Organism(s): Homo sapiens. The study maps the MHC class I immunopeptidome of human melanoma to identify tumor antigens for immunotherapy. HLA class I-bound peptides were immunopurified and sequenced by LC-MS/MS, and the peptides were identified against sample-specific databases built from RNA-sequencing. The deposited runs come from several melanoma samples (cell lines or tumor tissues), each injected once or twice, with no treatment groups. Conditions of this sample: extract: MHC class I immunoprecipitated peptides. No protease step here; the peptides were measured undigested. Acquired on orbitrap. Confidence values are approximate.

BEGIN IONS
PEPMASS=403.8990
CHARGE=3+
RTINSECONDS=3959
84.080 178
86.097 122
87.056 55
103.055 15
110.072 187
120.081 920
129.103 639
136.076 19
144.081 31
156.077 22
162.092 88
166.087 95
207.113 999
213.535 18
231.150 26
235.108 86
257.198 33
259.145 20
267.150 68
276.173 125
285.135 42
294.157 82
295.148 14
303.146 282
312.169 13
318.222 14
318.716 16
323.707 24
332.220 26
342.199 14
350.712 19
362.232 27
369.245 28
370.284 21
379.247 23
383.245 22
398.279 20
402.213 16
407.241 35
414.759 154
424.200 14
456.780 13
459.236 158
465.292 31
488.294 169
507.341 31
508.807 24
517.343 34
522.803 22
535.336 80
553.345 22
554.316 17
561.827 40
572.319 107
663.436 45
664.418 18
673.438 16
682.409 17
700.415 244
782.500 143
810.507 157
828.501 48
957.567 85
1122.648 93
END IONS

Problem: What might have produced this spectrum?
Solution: {"SFFKKIGVHF": 0.99}

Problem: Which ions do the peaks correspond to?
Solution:
- 84.080: imm(K-NH3)
- 86.097: imm(L/I)
- 110.072: imm(H)
- 120.081: imm(F)
- 166.087: y1
- 207.113: a2
- 235.108: b2
- 257.198: internal KK
- 276.173: internal FK
- 285.135: y2-H2O
- 294.157: internal GVH
- 303.146: y2
- 342.199: y6-NH3++
- 350.712: y6++
- 370.284: internal KKI
- 398.279: internal KIGV
- 402.213: y3
- 407.241: internal IGVH
- 414.759: y7++
- 459.236: y4
- 488.294: y8++
- 522.803: b9++
- 561.827: y9++
- 572.319: y5
- 700.415: y6
- 1122.648: y9

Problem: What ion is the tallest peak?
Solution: The annotation at m/z 207.113 is a2, which stands for the first 2 residues (SF), charge 1+, minus CO.

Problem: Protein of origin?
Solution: Cytosolic iron-sulfur assembly component 3 (CIAO3, Q9H6Q4), residues 141 to 150.

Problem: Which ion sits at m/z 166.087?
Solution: The signal at m/z 166.087 corresponds to y1, namely the last residue (F), charge 1+.